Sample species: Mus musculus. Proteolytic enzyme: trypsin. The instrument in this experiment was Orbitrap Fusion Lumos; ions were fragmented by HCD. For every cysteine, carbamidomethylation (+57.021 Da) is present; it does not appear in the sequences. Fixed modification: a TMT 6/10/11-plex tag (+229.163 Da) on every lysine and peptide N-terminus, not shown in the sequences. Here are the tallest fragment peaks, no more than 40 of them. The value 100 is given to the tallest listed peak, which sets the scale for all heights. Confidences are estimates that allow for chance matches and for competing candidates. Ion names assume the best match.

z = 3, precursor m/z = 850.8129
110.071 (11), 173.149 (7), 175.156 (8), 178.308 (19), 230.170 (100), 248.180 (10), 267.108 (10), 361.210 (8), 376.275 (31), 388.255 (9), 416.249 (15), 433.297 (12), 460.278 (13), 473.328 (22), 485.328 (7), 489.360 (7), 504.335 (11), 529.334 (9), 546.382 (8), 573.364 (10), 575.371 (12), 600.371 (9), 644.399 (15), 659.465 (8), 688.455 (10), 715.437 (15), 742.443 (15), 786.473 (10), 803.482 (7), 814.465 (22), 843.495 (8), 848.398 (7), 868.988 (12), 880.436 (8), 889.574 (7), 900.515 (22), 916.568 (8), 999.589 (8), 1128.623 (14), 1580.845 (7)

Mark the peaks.
| m/z | ion |
|---|---|
| 376.275 | y1 +K |
| 433.297 | y2 +G |
| 546.382 | y3 +L |
| 659.465 | y4 +L |
| 889.574 | y6 +MV |
| 868.988 | y13 2+ |
| 416.249 | b1 +W |
| 529.334 | b2 +L |
| 600.371 | b3 +A |
| 814.465 | b5 +VD |
| 388.255 | a1 |
| 110.071 | imm. H |
| 230.170 | whole tag |

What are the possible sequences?
WLAVDHENVRPDMVLLGK
Conf.: confident, 99%
Could also be: none close
Probable co-eluting peptide: MVLAAAGGVEHQQLLDLAQK (3+), giving b2 460.278, y2 504.335, b3 573.364, y3 575.371, b4 644.399, y4 688.455, b5 715.437, b6 786.473, y5 803.482, b7 843.495, b8 900.515, y6 916.568, b9 999.589, b10 1128.623